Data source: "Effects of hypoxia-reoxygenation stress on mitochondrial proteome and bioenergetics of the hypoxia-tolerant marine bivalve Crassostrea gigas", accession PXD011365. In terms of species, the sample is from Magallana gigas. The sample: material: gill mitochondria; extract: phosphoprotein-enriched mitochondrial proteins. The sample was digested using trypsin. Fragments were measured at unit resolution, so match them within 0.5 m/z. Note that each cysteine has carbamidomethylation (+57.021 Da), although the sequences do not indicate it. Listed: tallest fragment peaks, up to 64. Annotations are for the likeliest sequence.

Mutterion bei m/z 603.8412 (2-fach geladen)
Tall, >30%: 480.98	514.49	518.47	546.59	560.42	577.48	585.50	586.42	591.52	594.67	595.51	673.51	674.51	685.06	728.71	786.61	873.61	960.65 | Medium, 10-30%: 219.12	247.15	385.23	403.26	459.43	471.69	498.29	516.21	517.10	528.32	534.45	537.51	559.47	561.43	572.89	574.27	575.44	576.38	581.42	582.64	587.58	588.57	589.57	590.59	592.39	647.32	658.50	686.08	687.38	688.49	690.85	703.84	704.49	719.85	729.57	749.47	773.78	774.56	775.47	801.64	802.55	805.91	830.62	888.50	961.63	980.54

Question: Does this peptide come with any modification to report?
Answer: No, there is none to report.

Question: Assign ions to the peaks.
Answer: a2 (219.12), b2 (247.15), y4 (459.43), y9(2+) (480.98), b5-H2O (516.21), y10(2+) (546.59), y5 (560.42), y5 iso1 (561.43), p-H2O(2+) (594.67), b6 (647.32), y6 (673.51), y6 iso1 (674.51), y7 (786.61), y8 (873.61), y9 (960.65), y9 iso1 (961.63)

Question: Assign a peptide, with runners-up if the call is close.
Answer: DMSSIITALKK
Reliability: 0.99
Also possible: none close

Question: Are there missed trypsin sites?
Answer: The enzyme failed to cut after K10, giving a count of 1.